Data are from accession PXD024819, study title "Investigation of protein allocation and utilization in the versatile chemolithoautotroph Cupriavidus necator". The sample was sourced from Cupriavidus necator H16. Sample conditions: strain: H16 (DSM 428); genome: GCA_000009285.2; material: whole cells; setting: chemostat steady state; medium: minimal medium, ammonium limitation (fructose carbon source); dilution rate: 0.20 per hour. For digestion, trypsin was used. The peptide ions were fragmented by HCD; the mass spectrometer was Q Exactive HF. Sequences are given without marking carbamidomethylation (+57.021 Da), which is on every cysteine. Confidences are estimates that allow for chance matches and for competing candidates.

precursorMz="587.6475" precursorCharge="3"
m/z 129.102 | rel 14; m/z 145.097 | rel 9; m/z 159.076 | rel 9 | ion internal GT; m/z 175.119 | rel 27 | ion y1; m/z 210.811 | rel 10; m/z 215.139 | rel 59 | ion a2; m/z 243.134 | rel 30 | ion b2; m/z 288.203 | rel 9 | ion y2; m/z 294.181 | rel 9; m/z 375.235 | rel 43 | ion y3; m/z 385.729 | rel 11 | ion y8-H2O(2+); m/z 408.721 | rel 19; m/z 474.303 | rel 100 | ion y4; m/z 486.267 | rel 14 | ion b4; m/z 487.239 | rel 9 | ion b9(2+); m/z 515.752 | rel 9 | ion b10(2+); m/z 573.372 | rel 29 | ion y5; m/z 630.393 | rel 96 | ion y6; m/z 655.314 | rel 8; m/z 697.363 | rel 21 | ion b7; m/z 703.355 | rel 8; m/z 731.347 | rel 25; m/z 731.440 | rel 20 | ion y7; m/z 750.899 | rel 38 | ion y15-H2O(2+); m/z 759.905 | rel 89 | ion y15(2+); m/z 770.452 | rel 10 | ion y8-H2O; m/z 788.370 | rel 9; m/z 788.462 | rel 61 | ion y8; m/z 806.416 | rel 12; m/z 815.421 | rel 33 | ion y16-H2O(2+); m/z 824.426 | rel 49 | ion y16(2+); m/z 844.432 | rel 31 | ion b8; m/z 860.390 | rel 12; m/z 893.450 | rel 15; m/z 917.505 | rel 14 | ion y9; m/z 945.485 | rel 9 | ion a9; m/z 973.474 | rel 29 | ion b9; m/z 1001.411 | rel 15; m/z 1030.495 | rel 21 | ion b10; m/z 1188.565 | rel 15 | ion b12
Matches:
- LESRPGGFEGTGVVSIR (99%)
Mods: none
Chemical formula: C76H125N23O25
Calculated mass: 1759.9217 Da
Precursor mass error: -0.6 ppm
Explained intensity: 84%
Cleavages seen: 13 of 16
Protein: CpaF family protein (cpaF2, Q0K4T6)
Neutral mass: 1759.921 Da